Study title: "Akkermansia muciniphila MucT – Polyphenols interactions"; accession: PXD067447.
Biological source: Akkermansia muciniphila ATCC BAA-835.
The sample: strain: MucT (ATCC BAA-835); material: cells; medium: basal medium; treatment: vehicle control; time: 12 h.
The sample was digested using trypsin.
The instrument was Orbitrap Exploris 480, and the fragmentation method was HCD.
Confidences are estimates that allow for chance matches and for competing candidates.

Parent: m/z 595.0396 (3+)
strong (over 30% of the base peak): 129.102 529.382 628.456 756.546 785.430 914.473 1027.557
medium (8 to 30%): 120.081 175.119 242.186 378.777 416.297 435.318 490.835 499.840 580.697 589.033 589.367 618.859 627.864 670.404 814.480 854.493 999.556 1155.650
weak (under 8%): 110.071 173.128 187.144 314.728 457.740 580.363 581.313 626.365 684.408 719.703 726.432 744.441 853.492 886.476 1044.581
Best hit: TLRLWDELKVLLKR
Match confidence: high
Calculated mass: 1782.0880 Da | Matched intensity: 76% | Bond coverage: 8 of 13 | From protein: Formate acetyltransferase (Amuc_1543, B2ULH7) | Protein positions: 57-70 | Residues the ladder does not order: T1-W5, L12-K13
Assigned peaks:
175.119: y1
416.297: y3
529.382: y4
628.456: y5
314.728: y5²⁺
756.546: y6
378.777: y6²⁺
435.318: y7²⁺
499.840: y8²⁺
670.404: b5
785.430: b6
914.473: b7
457.740: b7²⁺
1027.557: b8
1155.650: b9
627.864: b10²⁺
684.408: b11²⁺
490.835: y8-H2O²⁺
618.859: b10-H2O²⁺
187.144: a2
886.476: a7
999.556: a8
589.033: prec-H2O³⁺
589.367: prec-NH3³⁺
242.186: internal-LK